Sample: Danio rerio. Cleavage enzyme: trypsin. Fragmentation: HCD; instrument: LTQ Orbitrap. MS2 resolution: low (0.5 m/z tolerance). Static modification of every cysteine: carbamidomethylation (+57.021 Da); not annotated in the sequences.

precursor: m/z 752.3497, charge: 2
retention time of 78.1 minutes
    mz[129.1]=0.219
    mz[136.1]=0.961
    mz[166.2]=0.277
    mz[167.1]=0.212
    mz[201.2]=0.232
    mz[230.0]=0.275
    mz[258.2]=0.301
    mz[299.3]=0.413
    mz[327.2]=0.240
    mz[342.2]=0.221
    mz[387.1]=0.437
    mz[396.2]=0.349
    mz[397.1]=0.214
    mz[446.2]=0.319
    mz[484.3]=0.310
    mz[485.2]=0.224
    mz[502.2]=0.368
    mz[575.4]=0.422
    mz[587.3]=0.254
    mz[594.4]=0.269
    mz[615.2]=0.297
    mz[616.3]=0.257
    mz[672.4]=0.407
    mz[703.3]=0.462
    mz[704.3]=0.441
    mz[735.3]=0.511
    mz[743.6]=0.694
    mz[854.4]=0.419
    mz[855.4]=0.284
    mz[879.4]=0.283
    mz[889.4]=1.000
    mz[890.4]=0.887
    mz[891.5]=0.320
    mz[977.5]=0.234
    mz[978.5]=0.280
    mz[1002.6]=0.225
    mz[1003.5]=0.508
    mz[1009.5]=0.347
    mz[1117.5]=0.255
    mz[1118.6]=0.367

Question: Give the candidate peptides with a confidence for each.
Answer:
1. CPEDIWQEASIR (0.99)

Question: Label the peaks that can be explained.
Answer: 230.0 [a2], 258.2 [b2], 387.1 [b3], 446.2 [y4], 502.2 [b4], 575.4 [y5], 587.3 [a5], 615.2 [b5], 672.4 [y11++], 703.3 [y6], 743.6 [p-H2O++], 889.4 [y7], 1002.6 [y8], 1117.5 [y9]

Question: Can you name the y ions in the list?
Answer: y4, y5, y6, y7, y8, y9 and y11.